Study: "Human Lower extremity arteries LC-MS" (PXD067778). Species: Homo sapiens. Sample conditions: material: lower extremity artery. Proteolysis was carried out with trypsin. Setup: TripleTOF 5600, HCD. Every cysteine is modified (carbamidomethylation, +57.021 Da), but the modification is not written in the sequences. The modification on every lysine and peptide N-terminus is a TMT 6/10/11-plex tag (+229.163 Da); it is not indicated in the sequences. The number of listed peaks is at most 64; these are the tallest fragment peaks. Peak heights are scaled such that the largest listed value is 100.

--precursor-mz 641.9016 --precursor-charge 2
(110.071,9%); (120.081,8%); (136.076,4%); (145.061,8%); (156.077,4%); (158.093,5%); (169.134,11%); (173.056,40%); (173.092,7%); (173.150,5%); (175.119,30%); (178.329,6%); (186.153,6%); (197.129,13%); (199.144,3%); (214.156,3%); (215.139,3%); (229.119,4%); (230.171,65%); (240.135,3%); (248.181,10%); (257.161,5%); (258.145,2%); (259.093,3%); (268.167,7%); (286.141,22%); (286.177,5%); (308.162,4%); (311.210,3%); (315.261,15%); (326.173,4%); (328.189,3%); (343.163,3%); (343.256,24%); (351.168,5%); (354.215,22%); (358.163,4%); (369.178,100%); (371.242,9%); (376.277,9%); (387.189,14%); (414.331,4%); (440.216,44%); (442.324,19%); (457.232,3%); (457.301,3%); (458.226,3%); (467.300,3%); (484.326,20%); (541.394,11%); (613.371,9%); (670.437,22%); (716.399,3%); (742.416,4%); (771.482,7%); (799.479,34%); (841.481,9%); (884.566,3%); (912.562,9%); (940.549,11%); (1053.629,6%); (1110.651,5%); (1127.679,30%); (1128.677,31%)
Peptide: LVVEELPVR - 99%
Modified residues: only the fixed ones | Molecular formula: C56[13C]4H104N13[15N]O16 | Calculated monoisotopic mass: 1281.7859 Da | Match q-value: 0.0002 | Protein: Titin (TTN, Q8WZ42) | Position in protein: 12132-12140 | Precursor neutral mass: 1281.789 Da
Peak labels:
mz,ion
175.119,y1
371.242,y3
484.326,y4
613.371,y5
742.416,y6
841.481,y7
940.549,y8
343.256,b1
442.324,b2
541.394,b3
670.437,b4
799.479,b5
912.562,b6
158.093,y1-NH3
257.161,y2-NH3
354.215,y3-NH3
467.300,y4-NH3
315.261,a1
414.331,a2
771.482,a5
884.566,a6
328.189,internal VVE
358.163,internal VEE
457.232,internal VVEE
230.171,intact tag